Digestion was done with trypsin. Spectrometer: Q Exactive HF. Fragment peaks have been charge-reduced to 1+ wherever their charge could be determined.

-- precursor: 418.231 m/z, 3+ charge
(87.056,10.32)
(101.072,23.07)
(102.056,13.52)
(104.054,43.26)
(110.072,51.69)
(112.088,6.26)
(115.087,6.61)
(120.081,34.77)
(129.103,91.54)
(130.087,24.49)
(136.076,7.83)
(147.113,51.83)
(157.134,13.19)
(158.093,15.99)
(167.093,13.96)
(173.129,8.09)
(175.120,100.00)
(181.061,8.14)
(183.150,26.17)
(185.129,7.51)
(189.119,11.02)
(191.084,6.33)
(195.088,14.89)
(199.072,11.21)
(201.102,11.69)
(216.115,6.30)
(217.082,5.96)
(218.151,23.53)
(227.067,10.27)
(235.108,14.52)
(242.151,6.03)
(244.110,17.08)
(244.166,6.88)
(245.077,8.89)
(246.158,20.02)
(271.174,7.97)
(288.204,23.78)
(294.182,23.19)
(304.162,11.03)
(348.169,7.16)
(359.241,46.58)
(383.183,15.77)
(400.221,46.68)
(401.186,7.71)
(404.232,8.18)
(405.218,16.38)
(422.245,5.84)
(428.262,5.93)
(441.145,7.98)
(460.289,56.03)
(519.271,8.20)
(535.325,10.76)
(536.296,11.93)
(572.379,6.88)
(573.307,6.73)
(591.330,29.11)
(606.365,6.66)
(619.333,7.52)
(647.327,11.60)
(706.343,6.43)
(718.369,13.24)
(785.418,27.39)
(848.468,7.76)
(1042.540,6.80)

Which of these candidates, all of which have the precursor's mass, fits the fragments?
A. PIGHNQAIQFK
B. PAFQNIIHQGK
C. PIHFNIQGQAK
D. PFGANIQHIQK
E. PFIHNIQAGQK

The peptide is PIGHNQAIQFK (A). Matched fragment ions of the b and y series: 10 for A, 1 for B, 3 for C, 1 for D and 1 for E.

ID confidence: confident
Peak annotations:
- 129.103: y1-H2O
- 147.113: y1
- 110.072: imm(H)
- 120.081: imm(F)
- 183.150: a2
- 130.087: y1-NH3
- 294.182: y2
- 101.072: imm(Q)
- 718.369: b7
- 647.327: b6
- 535.325: y4
- 87.056: imm(N)
- 519.271: b5
- 404.232: y3-H2O
- 848.468: y7
- 619.333: a6
- 1042.540: y9
- 606.365: y5
- 422.245: y3